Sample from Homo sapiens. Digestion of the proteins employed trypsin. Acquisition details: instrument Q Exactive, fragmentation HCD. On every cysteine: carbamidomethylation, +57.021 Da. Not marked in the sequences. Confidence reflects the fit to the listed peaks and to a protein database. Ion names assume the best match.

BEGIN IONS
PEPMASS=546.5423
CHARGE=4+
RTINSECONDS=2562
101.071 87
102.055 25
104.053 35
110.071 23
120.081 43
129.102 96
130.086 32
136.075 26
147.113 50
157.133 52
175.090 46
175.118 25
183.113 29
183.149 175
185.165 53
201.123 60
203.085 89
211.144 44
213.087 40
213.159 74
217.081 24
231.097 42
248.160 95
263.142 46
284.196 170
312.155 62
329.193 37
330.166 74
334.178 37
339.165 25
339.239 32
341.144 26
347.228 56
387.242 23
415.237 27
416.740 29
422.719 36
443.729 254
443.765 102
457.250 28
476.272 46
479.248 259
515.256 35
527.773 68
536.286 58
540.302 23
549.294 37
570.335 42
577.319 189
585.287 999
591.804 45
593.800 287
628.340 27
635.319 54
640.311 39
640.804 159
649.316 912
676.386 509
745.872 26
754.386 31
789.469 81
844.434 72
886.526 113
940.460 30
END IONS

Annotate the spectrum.
y(1) = 147.113 | y(2) = 248.160 | y(3) = 347.228 | y(4) = 476.272 | y(5) = 577.319 | y(6) = 676.386 | y(7) = 789.469 | y(8) = 886.526 | y(8)++ = 443.765 | b(7)++ = 443.729 | b(8)++ = 479.248 | b(9)++ = 527.773 | b(10)++ = 585.287 | b(11)++ = 649.316 | b(13)++ = 754.386 | b(14)+++ = 536.286 | y(1)-H2O = 129.102 | y(1)-NH3 = 130.086 | b(8)-NH3 = 940.460 | b(11)-H2O++ = 640.311 | b(11)-NH3++ = 640.804 | b(13)-NH3++ = 745.872 | int(VT-H2O) = 183.113 | int(PI-CO) = 183.149 | int(IV-CO) = 185.165 | int(VT) = 201.123 | int(PI) = 211.144 | int(PD) = 213.087 | int(IV) = 213.159 | int(TE) = 231.097 | int(VPD) = 312.155 | int(VTE) = 330.166 | int(PDQ) = 341.144 | int(PIVTE) = 540.302 | immonium Q = 101.071 | immonium E = 102.055 | immonium F = 120.081

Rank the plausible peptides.
DRFRVPDAPDQPIVTEVTK
Confidence: firm

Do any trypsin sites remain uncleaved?
2, after R2 and R4.

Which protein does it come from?
Titin (TTN, Q8WZ42), residues 17934 to 17952.

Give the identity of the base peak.
mz=585.287; ion=b(10)++; description=the first 10 residues (DRFRVPDAPD), charge 2+

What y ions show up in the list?
y1, y2, y3, y4, y5, y6, y7 and y8.